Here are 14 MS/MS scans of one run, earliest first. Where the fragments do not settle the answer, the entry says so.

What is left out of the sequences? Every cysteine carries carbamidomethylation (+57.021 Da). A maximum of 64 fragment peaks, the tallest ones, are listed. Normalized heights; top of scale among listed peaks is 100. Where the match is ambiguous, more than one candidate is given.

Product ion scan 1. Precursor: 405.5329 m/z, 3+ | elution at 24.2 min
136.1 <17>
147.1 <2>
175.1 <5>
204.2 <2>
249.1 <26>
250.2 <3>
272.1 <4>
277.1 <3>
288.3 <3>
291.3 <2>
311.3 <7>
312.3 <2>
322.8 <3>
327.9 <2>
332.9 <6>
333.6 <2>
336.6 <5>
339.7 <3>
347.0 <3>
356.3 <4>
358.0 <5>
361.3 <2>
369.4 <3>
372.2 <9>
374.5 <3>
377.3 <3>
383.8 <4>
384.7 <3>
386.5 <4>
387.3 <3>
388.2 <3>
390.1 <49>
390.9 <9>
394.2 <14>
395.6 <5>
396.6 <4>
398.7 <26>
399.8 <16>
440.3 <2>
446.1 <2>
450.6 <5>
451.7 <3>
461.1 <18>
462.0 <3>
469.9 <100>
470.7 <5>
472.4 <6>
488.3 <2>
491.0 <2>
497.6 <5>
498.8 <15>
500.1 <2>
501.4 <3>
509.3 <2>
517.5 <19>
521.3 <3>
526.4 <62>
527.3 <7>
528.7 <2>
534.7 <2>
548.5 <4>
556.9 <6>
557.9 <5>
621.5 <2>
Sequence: YINNEAALIR and a calcium ion in place of two protons (+37.947 Da), position not fixed by the fragments
Chance of being right: 90%
From protein: 50S ribosomal protein L16, putative (Tb07.5F10.790, Q57UM6)
Residues: 36-45
Fragment ions: 175.1 y1 | 288.3 y2 | 472.4 y4 | 469.9 y8++ | 526.4 y9++ | 277.1 b2 | 372.2 b6++ | 517.5 y9-H2O++ | 398.7 b7-H2O++ | 249.1 a2 | 136.1 imm. Y

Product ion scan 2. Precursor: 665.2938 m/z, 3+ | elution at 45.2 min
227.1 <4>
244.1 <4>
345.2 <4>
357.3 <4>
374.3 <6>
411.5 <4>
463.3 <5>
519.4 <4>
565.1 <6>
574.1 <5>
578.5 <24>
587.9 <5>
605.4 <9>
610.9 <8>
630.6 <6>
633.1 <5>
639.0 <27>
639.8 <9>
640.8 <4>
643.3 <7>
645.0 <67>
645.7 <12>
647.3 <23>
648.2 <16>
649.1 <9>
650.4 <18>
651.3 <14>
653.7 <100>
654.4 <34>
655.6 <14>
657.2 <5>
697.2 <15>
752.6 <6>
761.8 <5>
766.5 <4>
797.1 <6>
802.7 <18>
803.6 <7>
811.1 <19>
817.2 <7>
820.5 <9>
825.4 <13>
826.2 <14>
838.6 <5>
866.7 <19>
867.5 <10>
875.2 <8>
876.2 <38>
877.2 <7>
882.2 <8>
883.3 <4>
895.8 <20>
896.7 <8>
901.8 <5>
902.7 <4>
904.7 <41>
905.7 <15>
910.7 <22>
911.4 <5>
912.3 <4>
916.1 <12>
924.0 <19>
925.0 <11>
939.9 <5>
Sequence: none found

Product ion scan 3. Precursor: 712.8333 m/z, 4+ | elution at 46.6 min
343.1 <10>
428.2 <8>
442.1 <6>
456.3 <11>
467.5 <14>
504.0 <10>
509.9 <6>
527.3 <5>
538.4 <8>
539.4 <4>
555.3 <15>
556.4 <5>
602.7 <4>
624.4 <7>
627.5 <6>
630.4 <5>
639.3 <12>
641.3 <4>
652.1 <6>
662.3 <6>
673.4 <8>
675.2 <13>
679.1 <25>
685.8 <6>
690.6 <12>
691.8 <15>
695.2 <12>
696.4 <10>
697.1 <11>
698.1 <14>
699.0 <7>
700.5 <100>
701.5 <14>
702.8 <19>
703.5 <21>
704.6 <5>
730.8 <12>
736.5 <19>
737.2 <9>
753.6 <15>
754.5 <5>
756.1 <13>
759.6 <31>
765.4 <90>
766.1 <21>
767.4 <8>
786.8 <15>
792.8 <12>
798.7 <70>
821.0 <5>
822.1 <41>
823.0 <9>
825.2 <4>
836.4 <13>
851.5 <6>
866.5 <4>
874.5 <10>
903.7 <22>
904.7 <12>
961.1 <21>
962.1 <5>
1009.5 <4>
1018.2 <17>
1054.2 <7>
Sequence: LN(deam)NLVSTANDYDQPFCASHLHFQR
Chance of being right: 45%
Other possibilities: LNN(deam)LVSTANDYDQPFCASHLHFQR, 35%; LNNLVSTANDYDQPFCASHLHFQ(deam)R, 10%
From protein: Large ribosomal subunit protein mL43 (Tb04.3I12.430, Q583E5)
Residues: 83-106
Fragment ions, taking the likeliest candidate: 700.5 y5 | 822.1 y13++ | 903.7 y14++ | 961.1 y15++ | 1018.2 y16++ | 679.1 y16+++ | 702.8 y17+++ | 736.5 y18+++ | 798.7 y20+++ | 836.4 y21+++ | 343.1 b3 | 456.3 b4 | 555.3 b5 | 538.4 b5-NH3 | 624.4 b6-H2O | 556.4 b5 isotope | 701.5 y5 isotope

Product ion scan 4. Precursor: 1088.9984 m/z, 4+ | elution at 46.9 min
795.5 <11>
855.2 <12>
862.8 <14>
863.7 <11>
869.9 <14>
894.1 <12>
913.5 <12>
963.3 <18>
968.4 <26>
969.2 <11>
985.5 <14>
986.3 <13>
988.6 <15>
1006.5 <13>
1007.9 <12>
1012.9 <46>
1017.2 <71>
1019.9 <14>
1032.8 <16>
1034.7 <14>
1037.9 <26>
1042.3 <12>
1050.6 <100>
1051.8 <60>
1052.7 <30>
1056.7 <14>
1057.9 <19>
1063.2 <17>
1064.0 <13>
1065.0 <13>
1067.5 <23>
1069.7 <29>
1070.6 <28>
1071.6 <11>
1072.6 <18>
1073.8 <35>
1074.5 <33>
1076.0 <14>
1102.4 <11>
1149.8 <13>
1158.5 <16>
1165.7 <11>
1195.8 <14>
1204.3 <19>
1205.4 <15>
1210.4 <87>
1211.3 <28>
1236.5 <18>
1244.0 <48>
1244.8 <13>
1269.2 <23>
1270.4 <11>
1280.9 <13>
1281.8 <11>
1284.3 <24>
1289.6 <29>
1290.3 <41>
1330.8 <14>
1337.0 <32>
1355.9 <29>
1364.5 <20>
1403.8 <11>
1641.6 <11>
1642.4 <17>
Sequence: unassigned

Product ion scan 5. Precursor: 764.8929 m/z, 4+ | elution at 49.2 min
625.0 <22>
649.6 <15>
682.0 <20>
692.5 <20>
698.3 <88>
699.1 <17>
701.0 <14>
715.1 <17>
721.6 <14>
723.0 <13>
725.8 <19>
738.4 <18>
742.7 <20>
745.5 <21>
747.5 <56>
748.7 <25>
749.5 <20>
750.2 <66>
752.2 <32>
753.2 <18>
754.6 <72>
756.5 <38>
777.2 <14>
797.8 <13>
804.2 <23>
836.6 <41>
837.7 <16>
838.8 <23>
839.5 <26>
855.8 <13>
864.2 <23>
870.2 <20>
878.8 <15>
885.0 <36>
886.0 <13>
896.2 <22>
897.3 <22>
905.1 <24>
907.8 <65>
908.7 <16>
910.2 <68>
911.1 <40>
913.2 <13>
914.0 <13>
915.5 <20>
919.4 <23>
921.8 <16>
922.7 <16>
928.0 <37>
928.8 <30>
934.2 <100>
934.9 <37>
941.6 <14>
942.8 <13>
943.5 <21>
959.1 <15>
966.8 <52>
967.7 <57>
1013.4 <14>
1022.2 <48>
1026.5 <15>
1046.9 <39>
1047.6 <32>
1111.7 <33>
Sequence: unidentified

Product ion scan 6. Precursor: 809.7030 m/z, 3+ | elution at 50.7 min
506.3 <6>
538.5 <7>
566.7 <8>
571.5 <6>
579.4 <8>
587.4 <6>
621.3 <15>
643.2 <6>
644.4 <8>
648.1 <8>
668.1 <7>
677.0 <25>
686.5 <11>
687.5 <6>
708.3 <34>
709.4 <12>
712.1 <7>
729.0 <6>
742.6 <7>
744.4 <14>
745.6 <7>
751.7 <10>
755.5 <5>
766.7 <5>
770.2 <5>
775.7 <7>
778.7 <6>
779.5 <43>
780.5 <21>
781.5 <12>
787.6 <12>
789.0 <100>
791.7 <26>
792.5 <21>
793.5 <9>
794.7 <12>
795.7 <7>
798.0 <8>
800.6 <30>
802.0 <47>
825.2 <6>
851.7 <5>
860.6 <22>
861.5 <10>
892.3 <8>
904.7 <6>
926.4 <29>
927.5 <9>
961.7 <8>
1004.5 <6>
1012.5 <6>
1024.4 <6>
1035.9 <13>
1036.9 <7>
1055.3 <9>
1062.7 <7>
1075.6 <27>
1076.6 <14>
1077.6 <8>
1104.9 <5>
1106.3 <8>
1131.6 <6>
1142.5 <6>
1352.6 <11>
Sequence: YYIHAPCVAPLSEFASN(deam)SDER
Chance of being right: 98%
Chemical formula: C107H155N27O36S
From protein: Uncharacterized protein (Tb05.6E7.450, Q57UA2)
Residues: 195-215
Order not shown by the fragments: Y1-V8, P10-L11, S12-E13, S18-D19, E20-R21
Fragment ions: 506.3 y4 | 621.3 y5 | 708.3 y6 | 779.5 y7 | 926.4 y8 | 1142.5 y10 | 1352.6 y12 | 677.0 y12++ | 1004.5 b8 | 1075.6 b9 | 751.7 b13++ | 860.6 b15++ | 1062.7 b19++ | 709.4 y6 isotope | 780.5 y7 isotope | 927.5 y8 isotope | 1076.6 b9 isotope

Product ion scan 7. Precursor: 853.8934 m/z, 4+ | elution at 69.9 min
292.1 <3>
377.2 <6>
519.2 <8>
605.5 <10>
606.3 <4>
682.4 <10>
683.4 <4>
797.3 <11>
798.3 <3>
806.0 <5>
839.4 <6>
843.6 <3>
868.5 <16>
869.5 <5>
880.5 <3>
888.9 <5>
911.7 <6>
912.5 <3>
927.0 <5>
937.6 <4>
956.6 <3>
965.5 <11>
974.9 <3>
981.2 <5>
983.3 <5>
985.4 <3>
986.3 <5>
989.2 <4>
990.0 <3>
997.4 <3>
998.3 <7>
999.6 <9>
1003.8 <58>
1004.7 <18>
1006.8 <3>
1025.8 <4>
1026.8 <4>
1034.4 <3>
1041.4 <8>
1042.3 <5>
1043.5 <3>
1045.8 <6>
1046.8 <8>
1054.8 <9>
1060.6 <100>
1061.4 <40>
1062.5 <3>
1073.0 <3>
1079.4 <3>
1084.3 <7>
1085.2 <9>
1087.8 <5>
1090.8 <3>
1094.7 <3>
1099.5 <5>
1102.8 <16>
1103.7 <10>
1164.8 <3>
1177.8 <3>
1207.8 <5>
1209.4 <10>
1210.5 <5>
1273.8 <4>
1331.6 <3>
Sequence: YAGIDDNPTITYKPWDTTEPLMADYGWTR, carrying a sodium ion in place of a proton (+21.982 Da) at an undetermined site
Chance of being right: 90%
From protein: 50S ribosomal protein L17, putative (Tb08.11J15.1100, Q57YI7)
Residues: 24-52
Fragment ions: 519.2 y4 | 682.4 y5 | 797.3 y6 | 868.5 y7 | 999.6 y8 | 1209.4 y10 | 605.5 y10++ | 839.4 y14++ | 965.5 y24+++ | 1003.8 y25+++ | 292.1 b3 | 1060.6 b10 | 1102.8 b19++ | 1207.8 b21++ | 683.4 y5 isotope | 798.3 y6 isotope | 869.5 y7 isotope | 1210.5 y10 isotope

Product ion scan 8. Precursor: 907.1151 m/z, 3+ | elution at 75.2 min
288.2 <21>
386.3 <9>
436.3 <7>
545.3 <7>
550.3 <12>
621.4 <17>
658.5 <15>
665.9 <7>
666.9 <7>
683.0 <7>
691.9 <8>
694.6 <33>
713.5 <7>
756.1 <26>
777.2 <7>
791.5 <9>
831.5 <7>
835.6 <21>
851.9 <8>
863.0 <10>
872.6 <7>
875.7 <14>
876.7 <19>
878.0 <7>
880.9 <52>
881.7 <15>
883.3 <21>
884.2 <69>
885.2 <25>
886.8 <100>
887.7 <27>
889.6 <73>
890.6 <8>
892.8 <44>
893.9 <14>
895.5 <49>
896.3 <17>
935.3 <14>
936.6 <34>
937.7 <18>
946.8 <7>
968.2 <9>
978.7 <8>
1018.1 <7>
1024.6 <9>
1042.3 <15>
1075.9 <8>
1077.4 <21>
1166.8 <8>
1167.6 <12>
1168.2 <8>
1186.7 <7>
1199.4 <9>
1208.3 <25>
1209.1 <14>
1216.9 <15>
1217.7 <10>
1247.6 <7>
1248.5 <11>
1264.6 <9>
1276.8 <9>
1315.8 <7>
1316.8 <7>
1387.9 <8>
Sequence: QPIDIAFIAPVEPPAADTPSFSELR with a calcium ion in place of two protons (+37.947 Da) (unlocalised)
Chance of being right: 40%
Other possibilities: another sequence or form, 60%
Fragment ions: 288.2 y2 | 835.6 y7 | 936.6 y8 | 545.3 y9++ | 713.5 y13++ | 968.2 y18++ | 1077.4 y20++ | 1247.6 y23++ | 892.8 b17++ | 1216.9 b23++ | 436.3 b4-H2O | 550.3 b5-NH3 | 621.4 b6-NH3 | 1276.8 b12-H2O | 937.7 y8 isotope

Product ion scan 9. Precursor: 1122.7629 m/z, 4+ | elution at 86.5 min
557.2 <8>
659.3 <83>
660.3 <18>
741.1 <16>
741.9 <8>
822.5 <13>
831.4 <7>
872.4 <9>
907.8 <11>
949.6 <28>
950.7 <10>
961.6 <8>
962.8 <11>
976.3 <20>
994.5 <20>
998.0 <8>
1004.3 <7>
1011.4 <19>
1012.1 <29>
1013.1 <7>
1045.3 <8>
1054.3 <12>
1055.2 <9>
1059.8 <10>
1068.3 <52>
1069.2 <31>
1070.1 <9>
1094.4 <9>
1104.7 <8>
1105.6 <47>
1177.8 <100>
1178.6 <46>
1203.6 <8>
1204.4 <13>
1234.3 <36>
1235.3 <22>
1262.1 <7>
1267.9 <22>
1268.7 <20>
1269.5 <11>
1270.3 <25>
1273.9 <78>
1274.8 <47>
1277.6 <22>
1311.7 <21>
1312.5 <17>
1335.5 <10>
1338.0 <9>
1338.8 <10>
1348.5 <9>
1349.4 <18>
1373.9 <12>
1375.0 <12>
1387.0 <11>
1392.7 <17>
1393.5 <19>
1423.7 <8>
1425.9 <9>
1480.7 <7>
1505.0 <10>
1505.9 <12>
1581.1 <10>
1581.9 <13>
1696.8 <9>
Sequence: DVVNELPNPWYDYVAHALPFPDRDAGYPDEYGDLGQWR + a potassium ion in place of a proton (+37.956 Da) (site open)
Chance of being right: 40%
Other possibilities: another sequence or form, 60%
Fragment ions: 659.3 y5 | 831.4 y7 | 994.5 y8 | 1335.5 y11 | 1177.8 y20++ | 1234.3 y21++ | 1338.0 y23++ | 1373.9 y24++ | 1505.0 y26++ | 1581.1 y27++ | 1203.6 y30+++ | 1273.9 y32+++ | 557.2 b5 | 1011.4 b17++ | 1068.3 b18++ | 1105.6 y9-H2O | 961.6 b9-NH3 | 660.3 y5 isotope

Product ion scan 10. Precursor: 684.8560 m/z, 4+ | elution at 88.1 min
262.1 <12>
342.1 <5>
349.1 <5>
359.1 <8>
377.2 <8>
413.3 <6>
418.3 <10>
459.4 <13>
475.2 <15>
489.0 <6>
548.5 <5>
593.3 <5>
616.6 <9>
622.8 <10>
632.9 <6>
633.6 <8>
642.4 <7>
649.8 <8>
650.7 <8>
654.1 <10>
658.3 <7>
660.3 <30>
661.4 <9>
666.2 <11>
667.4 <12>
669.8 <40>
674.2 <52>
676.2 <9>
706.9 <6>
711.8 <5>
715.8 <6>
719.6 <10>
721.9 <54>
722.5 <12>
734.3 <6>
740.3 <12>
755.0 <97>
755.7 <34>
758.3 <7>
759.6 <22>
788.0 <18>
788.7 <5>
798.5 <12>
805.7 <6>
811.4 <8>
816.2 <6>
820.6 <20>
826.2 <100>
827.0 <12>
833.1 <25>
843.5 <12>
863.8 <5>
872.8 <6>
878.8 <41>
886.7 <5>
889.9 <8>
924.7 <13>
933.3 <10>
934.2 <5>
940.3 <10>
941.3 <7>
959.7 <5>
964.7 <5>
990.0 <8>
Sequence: NM(ox)NVVQRPCIEDGLLSLVLEAVTK and a sodium ion in place of a proton (+21.982 Da), position not fixed by the fragments
Chance of being right: 90%
From protein: Uncharacterized protein (Tb11.47.0024, Q387C7)
Residues: 584-607
Fragment ions: 418.3 y4 | 660.3 y6 | 755.0 y14++ | 811.4 y15++ | 940.3 y17++ | 721.9 y19+++ | 788.0 y21+++ | 826.2 y22+++ | 262.1 b2 | 475.2 b4 | 833.1 b14++ | 933.3 b16++ | 642.4 y6-H2O | 359.1 b3-NH3 | 661.4 y6 isotope

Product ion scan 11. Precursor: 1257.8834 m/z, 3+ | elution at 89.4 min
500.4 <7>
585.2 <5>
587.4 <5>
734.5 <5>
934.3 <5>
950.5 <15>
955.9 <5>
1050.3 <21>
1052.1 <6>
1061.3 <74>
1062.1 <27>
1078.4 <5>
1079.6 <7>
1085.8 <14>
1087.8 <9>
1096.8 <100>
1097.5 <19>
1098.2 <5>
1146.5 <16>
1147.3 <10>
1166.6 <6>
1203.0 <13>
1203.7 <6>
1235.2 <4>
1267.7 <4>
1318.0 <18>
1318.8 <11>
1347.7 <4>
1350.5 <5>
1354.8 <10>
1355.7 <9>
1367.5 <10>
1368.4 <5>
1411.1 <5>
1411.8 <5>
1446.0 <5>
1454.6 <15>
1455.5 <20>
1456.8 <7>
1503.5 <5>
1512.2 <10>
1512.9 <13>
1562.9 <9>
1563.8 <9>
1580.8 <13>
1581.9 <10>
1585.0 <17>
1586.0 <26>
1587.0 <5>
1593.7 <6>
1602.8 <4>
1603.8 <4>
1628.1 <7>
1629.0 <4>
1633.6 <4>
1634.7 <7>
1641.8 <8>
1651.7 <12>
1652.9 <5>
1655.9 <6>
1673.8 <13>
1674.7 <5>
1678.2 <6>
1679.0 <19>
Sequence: no peptide assigned

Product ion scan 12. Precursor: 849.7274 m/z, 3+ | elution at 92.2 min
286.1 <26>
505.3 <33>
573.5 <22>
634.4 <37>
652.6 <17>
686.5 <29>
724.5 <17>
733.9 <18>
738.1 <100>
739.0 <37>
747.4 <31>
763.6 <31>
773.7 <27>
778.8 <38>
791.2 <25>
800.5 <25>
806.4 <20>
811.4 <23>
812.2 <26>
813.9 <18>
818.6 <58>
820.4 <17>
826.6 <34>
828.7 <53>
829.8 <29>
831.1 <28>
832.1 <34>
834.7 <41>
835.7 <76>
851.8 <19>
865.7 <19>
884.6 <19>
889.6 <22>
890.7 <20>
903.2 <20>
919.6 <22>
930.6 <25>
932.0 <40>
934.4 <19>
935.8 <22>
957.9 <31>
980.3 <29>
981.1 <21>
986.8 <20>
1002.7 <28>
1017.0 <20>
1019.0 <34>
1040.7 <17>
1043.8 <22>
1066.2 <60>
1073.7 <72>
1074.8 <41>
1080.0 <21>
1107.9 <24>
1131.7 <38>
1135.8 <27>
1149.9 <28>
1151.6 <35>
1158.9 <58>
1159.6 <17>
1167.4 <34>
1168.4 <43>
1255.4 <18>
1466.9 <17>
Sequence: DVAMTAVFNQFPDALAALEGSEGR with a potassium ion in place of a proton (+37.956 Da); the site is not settled
Chance of being right: 90%
From protein: Uncharacterized protein (Tb07.27E10.570, Q57ZG1)
Residues: 1792-1815
Fragment ions: 505.3 y5 | 634.4 y6 | 747.4 y7 | 818.6 y8 | 889.6 y9 | 1002.7 y10 | 1073.7 y11 | 930.6 y17++ | 980.3 y18++ | 1066.2 y20++ | 1131.7 y21++ | 1167.4 y22++ | 286.1 b3 | 835.7 b8 | 738.1 b13++ | 773.7 b14++ | 865.7 b16++ | 957.9 b18++ | 1158.9 b22++ | 652.6 b12-H2O++ | 1149.9 b22-H2O++ | 1074.8 y11 isotope

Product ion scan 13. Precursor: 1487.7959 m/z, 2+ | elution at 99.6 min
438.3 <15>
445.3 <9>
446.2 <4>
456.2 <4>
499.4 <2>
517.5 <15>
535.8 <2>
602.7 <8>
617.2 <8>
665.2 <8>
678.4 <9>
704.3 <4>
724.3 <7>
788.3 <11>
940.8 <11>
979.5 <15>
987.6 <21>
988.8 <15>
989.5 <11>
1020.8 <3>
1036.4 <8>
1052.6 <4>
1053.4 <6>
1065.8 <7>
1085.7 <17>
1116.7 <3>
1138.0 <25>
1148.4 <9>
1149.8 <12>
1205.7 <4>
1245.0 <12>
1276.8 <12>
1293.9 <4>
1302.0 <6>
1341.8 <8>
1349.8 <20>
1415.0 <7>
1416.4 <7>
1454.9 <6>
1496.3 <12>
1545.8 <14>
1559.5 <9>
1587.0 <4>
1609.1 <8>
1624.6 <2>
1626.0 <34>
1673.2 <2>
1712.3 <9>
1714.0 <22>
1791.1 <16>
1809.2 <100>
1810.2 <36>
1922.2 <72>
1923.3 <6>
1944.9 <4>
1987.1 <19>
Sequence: NVYACDESILPSPLLGGSLPFILALGEK at M+1
Chance of being right: 90%
Chemical formula: C136H217N31O41S
From protein: Choline dehydrogenase, putative (Tb10.70.7840, Q38CJ1)
Residues: 469-496
Order not shown by the fragments: N1-I9, P13-L14, G17-L19, P20-L23, A24-K28
Fragment ions: 517.5 y5 | 987.6 y9 | 1245.0 y12 | 1302.0 y13 | 1415.0 y14 | 1712.3 y17 | 1809.2 y18 | 1922.2 y19 | 1052.6 b9 | 1349.8 b12 | 1987.1 b19 | 499.4 y5-H2O | 1791.1 y18-H2O | 1148.4 b10-NH3 | 988.8 y9 isotope | 1810.2 y18 isotope | 1923.3 y19 isotope

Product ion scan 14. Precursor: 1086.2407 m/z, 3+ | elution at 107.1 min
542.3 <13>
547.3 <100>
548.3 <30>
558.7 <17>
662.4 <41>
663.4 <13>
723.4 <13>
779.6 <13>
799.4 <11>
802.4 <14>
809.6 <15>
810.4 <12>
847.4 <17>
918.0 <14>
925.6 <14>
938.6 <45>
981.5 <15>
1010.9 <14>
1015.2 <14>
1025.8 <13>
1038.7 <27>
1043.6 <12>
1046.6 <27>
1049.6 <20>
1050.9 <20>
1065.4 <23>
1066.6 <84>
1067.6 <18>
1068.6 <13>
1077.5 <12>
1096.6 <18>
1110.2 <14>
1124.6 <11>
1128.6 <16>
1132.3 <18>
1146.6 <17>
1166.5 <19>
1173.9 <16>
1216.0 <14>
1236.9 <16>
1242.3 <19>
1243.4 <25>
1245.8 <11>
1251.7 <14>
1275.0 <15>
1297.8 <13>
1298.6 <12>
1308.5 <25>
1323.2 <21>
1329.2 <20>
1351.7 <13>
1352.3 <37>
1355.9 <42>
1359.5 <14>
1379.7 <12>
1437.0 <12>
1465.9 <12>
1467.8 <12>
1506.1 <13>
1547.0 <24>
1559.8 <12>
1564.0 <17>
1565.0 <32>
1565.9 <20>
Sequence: VALDENIVALQNALVSNIAQ(deam)IQEFDPGFAR
Chance of being right: 65%
Other possibilities: VALDENIVALQNALVSNIAQIQ(deam)EFDPGFAR, 10%; another sequence or form, 25%
Fragment ions, taking the likeliest candidate: 547.3 y5 | 662.4 y6 | 809.6 y7 | 938.6 y8 | 1066.6 y9 | 1379.7 y12 | 847.4 y15++ | 1110.2 y20++ | 1251.7 y23++ | 925.6 b9 | 1038.7 b10 | 1351.7 b13 | 1564.0 b15 | 1355.9 b25++ | 1049.6 y9-NH3 | 1308.5 y24++ or y11 | 548.3 y5 isotope | 663.4 y6 isotope | 1067.6 y9 isotope

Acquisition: Sample species: Trypanosoma brucei brucei TREU927. Sample conditions: strain: TREU927; material: affinity-purified mitoribosomal small subunit assembly intermediate. The proteins were cleaved with trypsin. The peptides were measured on LTQ Orbitrap Elite. The fragment scans are low resolution (about ±0.5 m/z).